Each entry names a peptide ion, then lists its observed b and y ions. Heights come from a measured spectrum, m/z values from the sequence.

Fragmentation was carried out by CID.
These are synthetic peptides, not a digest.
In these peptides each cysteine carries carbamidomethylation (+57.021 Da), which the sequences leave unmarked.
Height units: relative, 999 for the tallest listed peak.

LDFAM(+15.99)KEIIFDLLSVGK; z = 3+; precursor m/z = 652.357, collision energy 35
204.134	75	y(2)
229.118	42	b(2)
303.203	114	y(3)
308.705	2	y(6)(2+)
366.219	7	y(7)(2+)
376.187	53	b(3)
390.235	739	y(4)
426.202	94	b(7)(2+)
439.753	347	y(8)(2+)
447.224	25	b(4)
482.744	506	b(8)(2+)
496.295	260	y(9)(2+)
503.319	378	y(5)
539.286	426	b(9)(2+)
552.837	23	y(10)(2+)
594.259	120	b(5)
612.820	392	b(10)(2+)
616.403	252	y(6)
617.358	108	y(11)(2+)
670.334	414	b(11)(2+)
722.354	29	b(6)
726.876	830	b(12)(2+)
731.430	622	y(7)
754.923	56	y(13)(2+)
783.418	781	b(13)(2+)
790.442	128	y(14)(2+)
826.934	200	b(14)(2+)
851.397	139	b(7)
863.976	340	y(15)(2+)
876.468	80	b(15)(2+)
878.498	999	y(8)
904.979	136	b(16)(2+)
921.490	61	y(16)(2+)
964.481	521	b(8)
991.582	293	y(9)
1077.565	272	b(9)
1104.666	22	y(10)
1224.633	2	b(10)
1233.709	1	y(11)
1339.660	21	b(11)
1452.744	13	b(12)

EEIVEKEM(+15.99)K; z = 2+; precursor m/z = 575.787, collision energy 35
259.092	309	b(2)
276.147	42	y(4)(2+)
294.148	380	y(2)
340.668	15	y(5)(2+)
364.695	13	b(6)(2+)
372.177	198	b(3)
390.202	145	y(6)(2+)
423.191	117	y(3)
429.216	21	b(7)(2+)
446.744	999	y(7)(2+)
471.245	94	b(4)
502.734	96	b(8)(2+)
511.265	463	y(8)(2+)
551.286	541	y(4)
600.288	130	b(5)
680.328	774	y(5)
728.383	80	b(6)
779.397	746	y(6)
857.425	405	b(7)
892.481	552	y(7)
1004.461	179	b(8)
1021.523	11	y(8)

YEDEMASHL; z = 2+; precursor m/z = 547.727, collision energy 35
214.119	3	y(4)(2+)
269.161	46	y(2)
279.639	1	y(5)(2+)
293.113	409	b(2)
344.160	7	y(6)(2+)
356.193	87	y(3)
401.674	10	y(7)(2+)
408.140	96	b(3)
427.230	201	y(4)
466.195	8	y(8)(2+)
482.179	273	b(8)(2+)
537.183	82	b(4)
558.270	156	y(5)
668.223	61	b(5)
687.313	108	y(6)
739.260	44	b(6)
802.340	999	y(7)
826.292	14	b(7)
931.383	61	y(8)
963.351	27	b(8)

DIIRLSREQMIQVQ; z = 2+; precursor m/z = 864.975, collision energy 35
246.145	5	y(2)
342.202	9	b(3)
374.203	20	y(3)
427.764	11	b(7)(2+)
487.287	9	y(4)
492.285	36	b(8)(2+)
498.303	42	b(4)
516.269	4	y(8)(2+)
556.315	27	b(9)(2+)
611.388	20	b(5)
616.327	8	y(10)(2+)
618.328	19	y(5)
621.835	57	b(10)(2+)
678.377	60	b(11)(2+)
694.377	26	y(11)(2+)
698.420	32	b(6)
742.406	465	b(12)(2+)
746.387	29	y(6)
750.919	41	y(12)(2+)
791.940	373	b(13)(2+)
807.461	999	y(13)(2+)
854.521	41	b(7)
875.429	4	y(7)
983.563	27	b(8)
1031.530	35	y(8)
1111.622	22	b(9)
1118.562	49	y(9)
1231.646	71	y(10)
1242.662	8	b(10)
1355.746	13	b(11)
1387.747	2	y(11)
1483.805	9	b(12)
1582.873	10	b(13)

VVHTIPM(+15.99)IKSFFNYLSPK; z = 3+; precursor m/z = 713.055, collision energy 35
219.129	2	b(4)(2+)
222.644	1	y(4)(2+)
244.166	19	y(2)
304.176	2	y(5)(2+)
324.197	6	b(6)(2+)
331.198	21	y(3)
336.203	43	b(3)
361.198	8	y(6)(2+)
437.251	20	b(4)
444.282	14	y(4)
454.257	18	b(8)(2+)
508.266	15	y(8)(2+)
518.305	23	b(9)(2+)
550.335	61	b(5)
551.782	34	y(9)(2+)
561.821	23	b(10)(2+)
607.345	35	y(5)
615.830	36	y(10)(2+)
635.355	74	b(11)(2+)
647.388	999	b(6)
672.372	43	y(11)(2+)
708.889	2	b(12)(2+)
721.388	21	y(6)
794.416	259	y(13)(2+)
794.423	259	b(7)
847.442	29	b(14)(2+)
850.958	76	y(14)(2+)
868.456	66	y(7)
901.482	264	y(15)(2+)
903.984	33	b(15)(2+)
907.507	64	b(8)
947.500	116	b(16)(2+)
970.011	101	y(16)(2+)
996.027	53	b(17)(2+)
1015.525	21	y(8)
1019.545	21	y(17)(2+)
1035.602	9	b(9)
1102.557	70	y(9)
1122.634	5	b(10)
1230.652	6	y(10)
1269.702	3	b(11)
1343.736	2	y(11)
1416.771	1	b(12)
1490.771	1	y(12)
1530.814	1	b(13)
1587.824	5	y(13)
1806.961	1	b(15)

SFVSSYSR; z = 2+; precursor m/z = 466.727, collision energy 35
175.119	12	y(1)
235.108	509	b(2)
256.627	1	y(4)(2+)
262.151	29	y(2)
300.143	1	y(5)(2+)
334.176	352	b(3)
349.677	58	y(6)(2+)
421.208	91	b(4)
423.211	15	y(7)(2+)
425.214	86	y(3)
508.240	38	b(5)
512.246	134	y(4)
599.278	740	y(5)
671.304	19	b(6)
698.347	999	y(6)
758.336	8	b(7)
845.415	2	y(7)

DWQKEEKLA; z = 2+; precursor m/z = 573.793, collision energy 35
203.139	82	y(2)
295.163	4	y(5)(2+)
302.114	221	b(2)
331.234	69	y(3)
344.158	1	b(5)(2+)
359.211	3	y(6)(2+)
423.240	38	y(7)(2+)
430.172	95	b(3)
460.277	80	y(4)
472.727	52	b(7)(2+)
516.280	542	y(8)(2+)
529.269	999	b(8)(2+)
558.267	32	b(4)
589.319	63	y(5)
687.310	111	b(5)
717.414	292	y(6)
816.352	216	b(6)
845.473	143	y(7)
944.447	289	b(7)
1031.552	1	y(8)
1057.531	4	b(8)

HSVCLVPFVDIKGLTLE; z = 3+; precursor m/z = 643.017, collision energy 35
225.098	14	b(2)
242.602	13	b(4)(2+)
261.145	35	y(2)
299.144	19	b(5)(2+)
324.167	11	b(3)
348.679	105	b(6)(2+)
362.192	51	y(3)
387.242	14	y(7)(2+)
397.205	42	b(7)(2+)
470.739	31	b(8)(2+)
475.276	20	y(4)
484.197	32	b(4)
494.290	57	y(9)(2+)
520.273	127	b(9)(2+)
532.298	107	y(5)
577.787	181	b(10)(2+)
597.281	139	b(5)
616.350	999	y(11)(2+)
634.329	346	b(11)(2+)
660.393	36	y(6)
665.884	8	y(12)(2+)
696.350	540	b(6)
698.376	94	b(12)(2+)
722.427	307	y(13)(2+)
726.887	44	b(13)(2+)
773.477	59	y(7)
783.429	401	b(14)(2+)
802.442	21	y(14)(2+)
833.953	159	b(15)(2+)
851.976	20	y(15)(2+)
888.504	111	y(8)
890.495	354	b(16)(2+)
895.492	5	y(16)(2+)
940.471	35	b(8)
987.572	41	y(9)
1039.539	36	b(9)
1134.641	19	y(10)
1154.566	31	b(10)
1231.693	84	y(11)
1267.650	21	b(11)

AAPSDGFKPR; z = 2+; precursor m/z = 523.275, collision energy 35
175.119	6	y(1)
240.134	8	b(3)
272.172	33	y(2)
302.682	3	y(5)(2+)
327.166	7	b(4)
360.195	9	y(6)(2+)
400.267	15	y(3)
403.711	3	y(7)(2+)
436.219	3	b(9)(2+)
442.193	10	b(5)
452.238	999	y(8)(2+)
487.756	26	y(9)(2+)
499.215	4	b(6)
547.335	7	y(4)
604.357	55	y(5)
646.283	12	b(7)
719.383	22	y(6)
774.378	15	b(8)
806.416	14	y(7)
871.431	5	b(9)
903.468	48	y(8)
974.505	1	y(9)

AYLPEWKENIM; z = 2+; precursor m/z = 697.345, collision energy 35
235.108	153	b(2)
263.142	23	y(2)
317.665	1	y(5)(2+)
348.192	218	b(3)
377.185	3	y(3)
445.245	6	b(4)
475.226	2	y(7)(2+)
506.228	24	y(4)
509.256	5	b(8)(2+)
523.752	818	y(8)(2+)
566.277	202	b(9)(2+)
574.287	42	b(5)
580.294	465	y(9)(2+)
622.819	999	b(10)(2+)
634.323	56	y(5)
661.826	11	y(10)(2+)
760.366	146	b(6)
820.402	60	y(6)
888.461	9	b(7)
949.445	17	y(7)
1017.504	23	b(8)
1046.498	756	y(8)
1131.547	99	b(9)
1159.582	23	y(9)
1244.631	59	b(10)

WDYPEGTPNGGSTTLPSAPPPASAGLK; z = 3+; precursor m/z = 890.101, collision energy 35
260.197	5	y(2)
302.114	25	b(2)
317.218	5	y(3)
322.192	9	y(7)(2+)
388.255	9	y(4)
419.245	178	y(9)(2+)
454.764	17	y(10)(2+)
465.177	46	b(3)
475.287	7	y(5)
498.280	11	y(11)(2+)
546.806	490	y(12)(2+)
562.230	13	b(4)
603.348	79	y(13)(2+)
643.377	40	y(7)
653.872	24	y(14)(2+)
691.272	56	b(5)
704.396	27	y(15)(2+)
740.430	217	y(8)
748.294	41	b(6)
776.422	18	y(17)(2+)
804.933	41	y(18)(2+)
837.483	999	y(9)
849.341	191	b(7)
861.955	87	y(19)(2+)
908.520	146	y(10)
910.481	96	y(20)(2+)
946.394	24	b(8)
989.516	17	y(22)(2+)
995.552	46	y(11)
1060.437	25	b(9)
1092.605	657	y(12)
1102.563	102	y(24)(2+)
1117.458	12	b(10)
1174.480	11	b(11)
1184.095	10	y(25)(2+)
1205.689	33	y(13)
1241.608	9	y(26)(2+)
1261.512	23	b(12)
1306.737	4	y(14)
1362.560	2	b(13)
1407.784	1	y(15)
1463.607	7	b(14)
1494.816	3	y(16)
1576.691	60	b(15)
1831.813	15	b(18)

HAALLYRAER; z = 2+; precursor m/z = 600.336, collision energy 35
175.119	206	y(1)
209.103	362	b(2)
280.140	133	b(3)
304.162	39	y(2)
375.199	115	y(3)
393.224	150	b(4)
404.227	22	y(6)(2+)
413.240	35	b(7)(2+)
460.769	38	y(7)(2+)
496.288	232	y(8)(2+)
506.309	146	b(5)
513.280	55	b(9)(2+)
531.806	185	y(9)(2+)
669.372	54	b(6)
694.363	128	y(5)
807.447	84	y(6)
825.473	77	b(7)
896.510	68	b(8)
920.531	95	y(7)
991.568	178	y(8)
1025.553	999	b(9)
1062.605	80	y(9)

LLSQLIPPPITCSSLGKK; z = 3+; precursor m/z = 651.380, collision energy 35
223.160	4	y(4)(2+)
227.175	38	b(2)
275.208	2	y(2)
310.192	6	y(6)(2+)
314.207	18	b(3)
332.229	3	y(3)
390.208	5	y(7)(2+)
440.731	14	y(8)(2+)
442.266	73	b(4)
445.313	10	y(4)
497.273	7	y(9)(2+)
532.345	8	y(5)
555.350	114	b(5)
594.326	27	y(11)(2+)
619.377	35	y(6)
642.853	999	y(12)(2+)
668.434	69	b(6)
699.395	483	y(13)(2+)
755.937	263	y(14)(2+)
765.487	12	b(7)
779.408	10	y(7)
819.966	44	y(15)(2+)
862.540	22	b(8)
863.482	363	y(16)(2+)
880.456	9	y(8)
903.513	14	b(17)(2+)
920.024	10	y(17)(2+)
959.592	6	b(9)
993.540	2	y(9)
1072.677	1	b(10)
1090.593	3	y(10)
1173.724	3	b(11)
1187.645	3	y(11)
1284.698	15	y(12)
1333.755	1	b(12)
1397.782	1	y(13)

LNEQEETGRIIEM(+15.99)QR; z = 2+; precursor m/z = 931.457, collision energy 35
303.178	48	y(2)
357.177	26	b(3)
450.213	155	y(3)
481.266	9	y(7)(2+)
485.235	19	b(4)
509.777	15	y(8)(2+)
529.249	14	b(9)(2+)
560.301	189	y(9)(2+)
579.255	100	y(4)
614.278	41	b(5)
624.822	195	y(10)(2+)
689.343	112	y(11)(2+)
692.340	126	y(5)
743.321	68	b(6)
753.372	636	y(12)(2+)
780.372	7	b(13)(2+)
805.424	97	y(6)
817.894	151	y(13)(2+)
844.368	61	b(7)
844.401	61	b(14)(2+)
874.915	46	y(14)(2+)
901.390	561	b(8)
961.525	12	y(7)
1018.546	7	y(8)
1057.491	169	b(9)
1119.594	65	y(9)
1170.575	147	b(10)
1248.636	25	y(10)
1283.659	333	b(11)
1412.702	999	b(12)
1559.737	67	b(13)
1634.780	14	y(13)
1687.796	127	b(14)